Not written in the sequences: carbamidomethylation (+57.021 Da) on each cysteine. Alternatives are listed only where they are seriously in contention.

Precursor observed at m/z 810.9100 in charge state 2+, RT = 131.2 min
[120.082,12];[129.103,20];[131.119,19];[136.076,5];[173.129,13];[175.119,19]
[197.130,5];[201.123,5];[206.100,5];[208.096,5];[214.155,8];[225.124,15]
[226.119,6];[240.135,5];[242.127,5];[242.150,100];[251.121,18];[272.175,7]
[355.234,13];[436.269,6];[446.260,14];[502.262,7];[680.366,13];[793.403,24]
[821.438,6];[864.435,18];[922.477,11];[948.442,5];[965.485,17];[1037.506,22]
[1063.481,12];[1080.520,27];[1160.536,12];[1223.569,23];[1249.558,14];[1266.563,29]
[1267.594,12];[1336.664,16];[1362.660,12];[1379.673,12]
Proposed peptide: LQIWDTAGQ[Deamidated]ERFR
Match confidence: 60%
Runners-up: LQLWDTAGQ[Deamidated]ERFR, probability 25%; IQLWDTAGQ[Deamidated]ERFR, probability 15%
The sequence fits with Ile and with Leu.
Explained peaks, taking the likeliest candidate: 120.082 Imm-F; 175.119 y1; 214.155 a2; 225.124 b2-NH3; 242.150 b2; 355.234 b3; 793.403 y6; 864.435 y7; 948.442 y8-NH3; 965.485 y8; 1063.481 y9-NH3; 1080.520 y9; 1249.558 y10-NH3; 1362.660 y11-NH3; 1379.673 y11

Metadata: The sample originates from Homo sapiens. Conditions of this sample: material: colon mucosa biopsy (sigmoid); clinical group: healthy control; method: nanoLC C18, Q Exactive Plus, positive DDA, label-free. Protein digestion was performed with trypsin. Method used for fragmentation: HCD.